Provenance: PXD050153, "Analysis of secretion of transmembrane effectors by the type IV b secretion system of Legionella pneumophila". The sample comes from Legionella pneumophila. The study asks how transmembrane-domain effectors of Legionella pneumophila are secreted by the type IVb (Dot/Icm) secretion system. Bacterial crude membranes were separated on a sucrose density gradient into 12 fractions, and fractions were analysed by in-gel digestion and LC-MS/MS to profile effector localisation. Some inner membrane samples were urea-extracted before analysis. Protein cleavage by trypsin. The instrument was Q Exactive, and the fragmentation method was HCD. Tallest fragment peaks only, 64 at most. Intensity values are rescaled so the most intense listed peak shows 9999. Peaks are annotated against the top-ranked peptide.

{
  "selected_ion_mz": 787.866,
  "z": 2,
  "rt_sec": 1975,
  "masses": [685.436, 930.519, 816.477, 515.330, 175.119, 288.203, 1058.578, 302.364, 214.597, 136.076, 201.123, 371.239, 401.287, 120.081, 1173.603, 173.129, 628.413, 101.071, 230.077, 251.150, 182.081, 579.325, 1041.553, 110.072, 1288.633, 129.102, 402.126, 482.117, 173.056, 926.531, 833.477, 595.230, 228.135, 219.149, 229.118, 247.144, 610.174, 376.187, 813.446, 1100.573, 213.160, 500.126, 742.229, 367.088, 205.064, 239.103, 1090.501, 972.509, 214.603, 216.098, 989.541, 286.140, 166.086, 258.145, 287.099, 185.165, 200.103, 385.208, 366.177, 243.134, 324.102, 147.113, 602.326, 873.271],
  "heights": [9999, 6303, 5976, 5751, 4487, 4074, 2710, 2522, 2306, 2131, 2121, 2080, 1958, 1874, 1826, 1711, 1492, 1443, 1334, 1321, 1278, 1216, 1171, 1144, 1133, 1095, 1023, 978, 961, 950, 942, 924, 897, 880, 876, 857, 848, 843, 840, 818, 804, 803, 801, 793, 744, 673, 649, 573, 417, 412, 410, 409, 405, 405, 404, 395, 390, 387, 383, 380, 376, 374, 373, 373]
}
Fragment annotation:
m/z 175.119: y1 +R
m/z 288.203: y2 +L
m/z 401.287: y3 +I
m/z 515.330: y4 +N
m/z 628.413: y5 +I
m/z 685.436: y6 +G
m/z 816.477: y7 +M
m/z 930.519: y8 +N
m/z 1058.578: y9 +Q
m/z 1173.603: y10 +D
m/z 1288.633: y11 +D
m/z 173.056: b2 +GD
m/z 287.099: b3 +N
m/z 402.126: b4 +D
m/z 1041.553: y9-NH3
m/z 500.126: b5-NH3
m/z 742.229: b7-NH3
m/z 873.271: b8-NH3
m/z 228.135: internal IN
m/z 230.077: internal DN
m/z 101.071: Imm-Q
Leading candidate: GDNDDQNMGINILR
How sure: 0.99
Lower-ranked matches: none
Formula: C62H103N21O25S
Calculated mass: 1573.7155 Da
Backbone bonds with an ion: 12 of 13
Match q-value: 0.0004
Measured neutral mass: 1573.717 Da
Residues whose order the peaks leave open: G1-D2